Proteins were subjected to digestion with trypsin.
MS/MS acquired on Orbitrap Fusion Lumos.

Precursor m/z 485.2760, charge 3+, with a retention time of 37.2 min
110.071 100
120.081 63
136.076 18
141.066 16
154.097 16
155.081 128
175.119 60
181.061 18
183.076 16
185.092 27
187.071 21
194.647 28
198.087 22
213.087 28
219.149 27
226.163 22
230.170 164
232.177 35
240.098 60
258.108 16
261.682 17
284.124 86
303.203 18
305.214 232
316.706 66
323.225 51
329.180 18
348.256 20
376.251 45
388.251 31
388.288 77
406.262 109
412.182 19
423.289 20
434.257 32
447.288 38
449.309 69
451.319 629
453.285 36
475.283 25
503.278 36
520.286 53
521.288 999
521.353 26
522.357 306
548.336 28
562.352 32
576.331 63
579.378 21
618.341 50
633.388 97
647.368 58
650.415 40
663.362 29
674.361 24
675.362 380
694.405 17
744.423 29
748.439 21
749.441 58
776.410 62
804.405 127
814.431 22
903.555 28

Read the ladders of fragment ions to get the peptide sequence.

The neutral mass of the precursor (m/z 485.2760, 3+) is 1452.806 Da.

y series (read from the C-terminus; start 19.018, water plus a proton):
y1 451.319: +432.301 = K(+304.21)
y2 522.357: +71.038 = A
y3 650.415: +128.058 = Q
Delta (MH+ - last y): 803.40 = an open gap

b-ion series, N-terminus onward, starting at 1.007 (a proton):
b1 406.262: +405.255 = T with the terminal +304.21
b2 521.288: +115.026 = D
b3 618.341: +97.053 = P
b4 675.362: +57.021 = G
b5 804.405: +129.043 = E
What remains between the final b ion and the whole peptide (MH+, less water)? 631.40 = an open gap

Result: (tmtpro)-TDPGEQAK(tmtpro), 1452.807 Da (calculated).

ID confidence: secure, 99%
Peak identities: y1 at 451.319 | y1++ at 226.163 | y2 at 522.357 | y2++ at 261.682 | y3 at 650.415 | b1 at 406.262 | b2 at 521.288 | b3 at 618.341 | b4 at 675.362 | b5 at 804.405 | y3-NH3 at 633.388 | b2-H2O at 503.278 | a4 at 647.368 | a5 at 776.410 | int. PG at 155.081 | int. DP-CO at 185.092 | int. GE at 187.071 | int. DP at 213.087 | int. EQ-H2O at 240.098 | int. EQ at 258.108 | int. PGE at 284.124 | int. PGEQ at 412.182 | intact tag at 305.214